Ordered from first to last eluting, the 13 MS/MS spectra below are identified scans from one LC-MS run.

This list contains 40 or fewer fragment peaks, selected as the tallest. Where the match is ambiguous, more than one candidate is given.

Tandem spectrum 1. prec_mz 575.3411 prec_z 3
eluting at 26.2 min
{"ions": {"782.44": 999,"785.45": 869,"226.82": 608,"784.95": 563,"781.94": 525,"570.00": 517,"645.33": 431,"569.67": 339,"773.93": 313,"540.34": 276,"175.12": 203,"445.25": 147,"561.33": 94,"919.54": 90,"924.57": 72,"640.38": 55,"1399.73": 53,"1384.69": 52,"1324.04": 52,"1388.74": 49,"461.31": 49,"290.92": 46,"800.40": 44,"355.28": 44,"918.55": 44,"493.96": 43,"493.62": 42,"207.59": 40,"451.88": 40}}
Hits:
- (tmtpro)-RK(tmtpro)ADAEAQAR: strong
Assigned peaks: y1 175.12; y4 445.25; b1 461.31; b4^2 540.34; p-NH3^3 569.67; p-NH3^3 isotope 570.00; b6^2 640.38; y6 645.33

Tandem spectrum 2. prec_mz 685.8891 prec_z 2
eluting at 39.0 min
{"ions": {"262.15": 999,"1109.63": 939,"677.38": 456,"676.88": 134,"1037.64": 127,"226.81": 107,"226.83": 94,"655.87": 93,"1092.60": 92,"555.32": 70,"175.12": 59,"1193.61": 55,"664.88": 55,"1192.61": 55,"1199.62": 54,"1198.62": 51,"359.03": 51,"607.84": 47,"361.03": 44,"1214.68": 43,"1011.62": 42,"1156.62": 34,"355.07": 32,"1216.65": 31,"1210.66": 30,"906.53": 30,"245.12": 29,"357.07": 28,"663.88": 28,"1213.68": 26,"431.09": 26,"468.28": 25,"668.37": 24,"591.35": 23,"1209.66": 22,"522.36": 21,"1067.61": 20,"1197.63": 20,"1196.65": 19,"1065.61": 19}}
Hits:
- (tmtpro)-YRVTVADSR: strong
Assigned peaks: y1 175.12; y2-NH3 245.12; y2 262.15; b1 468.28; b7^2 555.32; p-H2O^2 676.88; p-NH3^2 677.38; b5-NH3 906.53; b7-NH3 1092.60; b7 1109.63

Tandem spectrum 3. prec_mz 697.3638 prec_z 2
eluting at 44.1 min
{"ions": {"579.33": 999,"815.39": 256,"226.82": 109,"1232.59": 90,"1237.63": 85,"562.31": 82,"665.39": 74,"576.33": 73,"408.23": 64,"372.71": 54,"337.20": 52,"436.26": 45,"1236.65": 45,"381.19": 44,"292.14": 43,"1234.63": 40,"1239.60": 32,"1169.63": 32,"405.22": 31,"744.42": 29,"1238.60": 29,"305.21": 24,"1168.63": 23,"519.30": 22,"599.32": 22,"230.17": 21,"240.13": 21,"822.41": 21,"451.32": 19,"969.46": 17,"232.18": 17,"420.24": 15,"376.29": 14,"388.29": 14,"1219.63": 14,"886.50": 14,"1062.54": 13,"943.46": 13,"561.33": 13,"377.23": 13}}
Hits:
- (tmtpro)-MYTDPGHIR: very strong
Assigned peaks: PGH internal 292.14; intact tag 305.21; PGHI internal 405.22; y3-NH3 408.23; b1 436.26; y5-NH3 562.31; y5 579.33; b2 599.32; b4 815.39; b6 969.46; b8 1219.63

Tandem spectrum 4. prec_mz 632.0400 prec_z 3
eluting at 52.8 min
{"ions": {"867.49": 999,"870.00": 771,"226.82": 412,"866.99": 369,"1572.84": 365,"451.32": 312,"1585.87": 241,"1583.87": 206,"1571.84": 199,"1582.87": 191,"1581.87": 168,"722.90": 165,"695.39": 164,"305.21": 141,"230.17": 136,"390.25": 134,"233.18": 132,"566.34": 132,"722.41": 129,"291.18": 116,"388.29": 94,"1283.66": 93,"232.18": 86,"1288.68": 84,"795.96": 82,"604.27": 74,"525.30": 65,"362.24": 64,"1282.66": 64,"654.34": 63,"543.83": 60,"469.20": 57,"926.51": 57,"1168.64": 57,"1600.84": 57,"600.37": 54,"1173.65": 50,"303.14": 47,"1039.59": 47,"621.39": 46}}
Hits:
- (tmtpro)-GYEK(tmtpro)LEDK(tmtpro): very strong
Assigned peaks: intact tag 305.21; b1 362.24; y1 451.32; b2 525.30; b4^2 543.83; y2 566.34; b5^2 600.37; b3 654.34; y3 695.39; b7^2 722.41; b7^2 isotope 722.90

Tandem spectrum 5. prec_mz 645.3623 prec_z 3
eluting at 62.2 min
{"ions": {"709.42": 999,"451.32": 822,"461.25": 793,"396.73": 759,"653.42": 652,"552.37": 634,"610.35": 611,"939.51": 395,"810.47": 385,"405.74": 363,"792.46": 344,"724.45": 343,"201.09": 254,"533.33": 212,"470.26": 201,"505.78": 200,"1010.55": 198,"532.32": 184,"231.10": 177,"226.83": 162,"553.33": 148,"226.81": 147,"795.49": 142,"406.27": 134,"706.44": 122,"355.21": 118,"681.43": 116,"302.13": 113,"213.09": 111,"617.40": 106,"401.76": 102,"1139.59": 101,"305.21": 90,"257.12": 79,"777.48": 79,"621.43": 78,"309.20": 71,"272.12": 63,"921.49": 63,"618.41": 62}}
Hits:
- (tmtpro)-TFGVTEAEAATTK(tmtpro): very strong
Assigned peaks: EA internal 201.09; TE-H2O internal 213.09; TE internal 231.10; AEA internal 272.12; TEA internal 302.13; intact tag 305.21; y1 451.32; y11^3 461.25; y2 552.37; b2 553.33; b3 610.35; y3 653.42; a4 681.43; y4-H2O 706.44; b4 709.42; y4 724.45; y5-H2O 777.48; b5-H2O 792.46; y5 795.49; b5 810.47; b6-H2O 921.49; b6 939.51; b7 1010.55; b8 1139.59

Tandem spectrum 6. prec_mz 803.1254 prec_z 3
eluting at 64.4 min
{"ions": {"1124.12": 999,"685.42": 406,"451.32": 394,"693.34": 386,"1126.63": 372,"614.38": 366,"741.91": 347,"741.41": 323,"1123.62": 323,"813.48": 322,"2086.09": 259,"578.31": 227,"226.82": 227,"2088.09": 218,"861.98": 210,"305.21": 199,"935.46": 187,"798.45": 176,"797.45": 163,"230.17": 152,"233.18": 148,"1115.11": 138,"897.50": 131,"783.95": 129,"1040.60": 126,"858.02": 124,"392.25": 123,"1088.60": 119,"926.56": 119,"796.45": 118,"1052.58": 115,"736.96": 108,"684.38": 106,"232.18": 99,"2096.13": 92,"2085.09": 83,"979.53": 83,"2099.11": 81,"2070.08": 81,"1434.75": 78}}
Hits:
- (tmtpro)-SADDLEK(tmtpro)NIQAYK(tmtpro): very strong
Assigned peaks: intact tag 305.21; b1 392.25; y1 451.32; b3 578.31; y2 614.38; b7^2 684.38; y3 685.42; b4 693.34; y7^2 736.96; b8^2 741.41; b8^2 isotope 741.91; y4-NH3 796.45; p-NH3^3 797.45; y4 813.48; y9^2 858.02; b10^2 861.98; b11^2 897.50; y5 926.56; b6 935.46; y6 1040.60

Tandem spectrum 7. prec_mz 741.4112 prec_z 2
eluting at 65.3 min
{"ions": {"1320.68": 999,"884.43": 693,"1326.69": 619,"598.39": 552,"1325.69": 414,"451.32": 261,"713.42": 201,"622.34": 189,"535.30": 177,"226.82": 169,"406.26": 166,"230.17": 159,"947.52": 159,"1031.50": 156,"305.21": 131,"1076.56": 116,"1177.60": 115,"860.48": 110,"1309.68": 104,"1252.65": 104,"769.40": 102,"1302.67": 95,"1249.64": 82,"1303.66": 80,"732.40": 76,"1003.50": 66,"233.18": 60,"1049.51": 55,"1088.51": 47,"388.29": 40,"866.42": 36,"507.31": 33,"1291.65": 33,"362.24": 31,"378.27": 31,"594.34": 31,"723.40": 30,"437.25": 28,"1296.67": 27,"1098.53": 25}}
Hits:
- (tmtpro)-TESFDFK(tmtpro): very strong
Assigned peaks: intact tag 305.21; a1 378.27; b1 406.26; y1 451.32; a2 507.31; b2 535.30; a3 594.34; y2 598.39; b3 622.34; y3 713.42; p-H2O^2 732.40; b4 769.40; y4 860.48; b5-H2O 866.42; b5 884.43; y5 947.52; a6 1003.50; b6 1031.50; y6 1076.56

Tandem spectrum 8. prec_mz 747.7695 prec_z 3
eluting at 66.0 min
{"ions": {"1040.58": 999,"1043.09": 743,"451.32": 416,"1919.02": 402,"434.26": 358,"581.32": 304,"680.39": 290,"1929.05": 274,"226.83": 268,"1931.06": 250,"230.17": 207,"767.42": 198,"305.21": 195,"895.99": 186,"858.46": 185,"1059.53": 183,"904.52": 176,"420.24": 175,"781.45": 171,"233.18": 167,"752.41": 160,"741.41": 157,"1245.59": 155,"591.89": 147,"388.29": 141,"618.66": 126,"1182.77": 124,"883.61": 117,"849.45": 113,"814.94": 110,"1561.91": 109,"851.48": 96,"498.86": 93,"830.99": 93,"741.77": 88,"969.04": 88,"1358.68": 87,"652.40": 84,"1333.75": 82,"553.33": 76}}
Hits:
- (tmtpro)-EFVSYEGELK(tmtpro)K(tmtpro): very strong
Assigned peaks: intact tag 305.21; b1 434.26; y1 451.32; y3^2 498.86; a2 553.33; b2 581.32; y5^2 591.89; a3 652.40; b3 680.39; p-H2O^3 741.77; b4 767.42; y8^2 781.45; y9^2 830.99; y2 883.61; b10^2 895.99; y10^2 904.52; b6 1059.53; y5 1182.77; b8 1245.59; b9 1358.68; y8 1561.91

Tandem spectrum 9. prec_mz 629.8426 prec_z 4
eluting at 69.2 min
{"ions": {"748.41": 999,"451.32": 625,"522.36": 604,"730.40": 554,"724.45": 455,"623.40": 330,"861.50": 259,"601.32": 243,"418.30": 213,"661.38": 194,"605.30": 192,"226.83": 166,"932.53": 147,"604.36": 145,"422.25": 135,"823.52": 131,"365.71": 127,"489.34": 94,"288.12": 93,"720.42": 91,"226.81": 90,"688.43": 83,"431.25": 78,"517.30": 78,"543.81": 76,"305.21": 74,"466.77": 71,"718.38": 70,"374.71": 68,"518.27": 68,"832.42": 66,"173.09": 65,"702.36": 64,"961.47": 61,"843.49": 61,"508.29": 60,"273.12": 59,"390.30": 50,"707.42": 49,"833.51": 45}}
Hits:
- (tmtpro)-IADGSIATADMANSAVTTAK(tmtpro): very strong
Assigned peaks: AT internal 173.09; ANS internal 273.12; TAD internal 288.12; intact tag 305.21; a1 390.30; b1 418.30; y1 451.32; b2 489.34; y2 522.36; b3 604.36; y3 623.40; b4 661.38; y4-NH3 707.42; a5 720.42; y4 724.45; b5-H2O 730.40; b5 748.41; y5 823.52; a6 833.51; b6-H2O 843.49; b6 861.50; b7 932.53

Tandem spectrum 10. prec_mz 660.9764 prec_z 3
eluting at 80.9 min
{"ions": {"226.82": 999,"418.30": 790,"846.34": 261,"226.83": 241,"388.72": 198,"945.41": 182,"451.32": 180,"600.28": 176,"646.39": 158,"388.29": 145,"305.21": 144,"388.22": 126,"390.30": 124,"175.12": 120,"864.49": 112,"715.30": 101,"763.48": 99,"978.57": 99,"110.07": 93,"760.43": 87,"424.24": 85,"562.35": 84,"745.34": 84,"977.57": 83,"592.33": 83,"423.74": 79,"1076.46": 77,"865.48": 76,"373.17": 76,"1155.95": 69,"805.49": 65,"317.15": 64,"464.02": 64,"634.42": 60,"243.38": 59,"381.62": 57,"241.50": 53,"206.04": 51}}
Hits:
- (tmtpro)-LPMNEM(ox)VMDFYDR: strong
- (tmtpro)-LPM(ox)NEMVMDFYDR: very weak
The site of the modification is ambiguous.
Assigned peaks for the leading candidate: y1 175.12; intact tag 305.21; a1 390.30; b1 418.30; y4 600.28; b3 646.39; y5 715.30; b4 760.43; y6 846.34; y7 945.41

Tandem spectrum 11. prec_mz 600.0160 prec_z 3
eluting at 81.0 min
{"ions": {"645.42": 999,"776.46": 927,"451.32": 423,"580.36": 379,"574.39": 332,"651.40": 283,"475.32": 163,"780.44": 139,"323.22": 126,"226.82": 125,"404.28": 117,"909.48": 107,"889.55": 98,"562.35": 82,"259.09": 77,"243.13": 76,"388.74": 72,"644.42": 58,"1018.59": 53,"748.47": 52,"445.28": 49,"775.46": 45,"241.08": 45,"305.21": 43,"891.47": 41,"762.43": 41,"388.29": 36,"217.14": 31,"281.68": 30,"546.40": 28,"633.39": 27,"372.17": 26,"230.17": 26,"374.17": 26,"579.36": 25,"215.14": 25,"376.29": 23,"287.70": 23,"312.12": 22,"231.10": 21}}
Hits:
- (tmtpro)-VAVAMIEEAEK(tmtpro): very strong
Assigned peaks: IE-CO internal 215.14; EE-CO internal 231.10; EE-H2O internal 241.08; IE internal 243.13; EE internal 259.09; y2-H2O^2 281.68; intact tag 305.21; IEE internal 372.17; MIE internal 374.17; a1 376.29; b1 404.28; y1 451.32; b2 475.32; a3 546.40; y2-H2O 562.35; b3 574.39; y2 580.36; y3-H2O 633.39; b4 645.42; y3 651.40; a5 748.47; y4-H2O 762.43; b5 776.46; y4 780.44; b6 889.55; y5-H2O 891.47; y5 909.48; b7 1018.59

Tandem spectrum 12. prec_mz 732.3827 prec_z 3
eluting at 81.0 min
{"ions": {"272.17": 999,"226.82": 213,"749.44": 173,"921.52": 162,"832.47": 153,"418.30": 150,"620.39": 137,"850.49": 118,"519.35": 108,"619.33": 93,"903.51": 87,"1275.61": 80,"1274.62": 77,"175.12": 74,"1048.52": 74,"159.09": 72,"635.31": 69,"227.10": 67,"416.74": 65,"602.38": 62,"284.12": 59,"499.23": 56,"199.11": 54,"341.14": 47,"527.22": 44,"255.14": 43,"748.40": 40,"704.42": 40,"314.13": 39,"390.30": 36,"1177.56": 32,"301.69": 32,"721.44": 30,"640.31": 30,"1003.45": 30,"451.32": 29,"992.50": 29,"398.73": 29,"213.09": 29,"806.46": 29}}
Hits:
- (tmtpro)-ITTETAPEGGWIFTDPR: very strong
Assigned peaks: immonium W 159.09; y1 175.12; PE-CO internal 199.11; DP internal 213.09; PE internal 227.10; y2-NH3 255.14; y2 272.17; PEG internal 284.12; TDP internal 314.13; PEGG internal 341.14; a1 390.30; b1 418.30; b2 519.35; PEGGW internal 527.22; b3-H2O 602.38; b3 620.39; y5 635.31; PEGGWI internal 640.31; a4 721.44; y6 748.40; b4 749.44; b5-H2O 832.47; b5 850.49; b6-H2O 903.51; b6 921.52; y9 1048.52; y10 1177.56; y11 1274.62; y11 isotope 1275.61

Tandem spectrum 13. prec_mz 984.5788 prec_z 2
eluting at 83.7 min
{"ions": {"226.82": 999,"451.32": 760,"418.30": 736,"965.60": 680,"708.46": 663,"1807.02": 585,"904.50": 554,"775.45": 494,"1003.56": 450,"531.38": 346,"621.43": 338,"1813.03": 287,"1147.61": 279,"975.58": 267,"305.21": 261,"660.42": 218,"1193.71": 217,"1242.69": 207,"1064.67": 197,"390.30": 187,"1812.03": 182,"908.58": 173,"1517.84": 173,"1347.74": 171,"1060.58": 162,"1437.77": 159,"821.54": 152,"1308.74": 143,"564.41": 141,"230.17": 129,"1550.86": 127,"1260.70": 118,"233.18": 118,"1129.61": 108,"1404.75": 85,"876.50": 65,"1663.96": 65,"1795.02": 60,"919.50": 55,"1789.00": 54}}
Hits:
- (tmtpro)-LIEDEVGSISGLK(tmtpro): very strong
Assigned peaks: intact tag 305.21; a1 390.30; b1 418.30; y1 451.32; b2 531.38; y2 564.41; y3 621.43; b3 660.42; y4 708.46; b4 775.45; y5 821.54; a5 876.50; b5 904.50; y6 908.58; y7 965.60; p-H2O^2 975.58; b6 1003.56; b7 1060.58; y8 1064.67; b8-H2O 1129.61; b8 1147.61; y9 1193.71; b9-H2O 1242.69; b9 1260.70; y10 1308.74; b10 1347.74; b11 1404.75; y11 1437.77; b12 1517.84; y12 1550.86

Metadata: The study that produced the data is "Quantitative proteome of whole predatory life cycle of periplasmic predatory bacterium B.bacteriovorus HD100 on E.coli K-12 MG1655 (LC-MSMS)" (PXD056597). Organism: Bdellovibrio bacteriovorus HD100. Sample details: strain: HD100 and K-12 MG1655; material: cell pellet; genotype: wild type; medium: Ca/HEPES buffer. Digestion: trypsin. Instrument for these spectra: Orbitrap Fusion Lumos.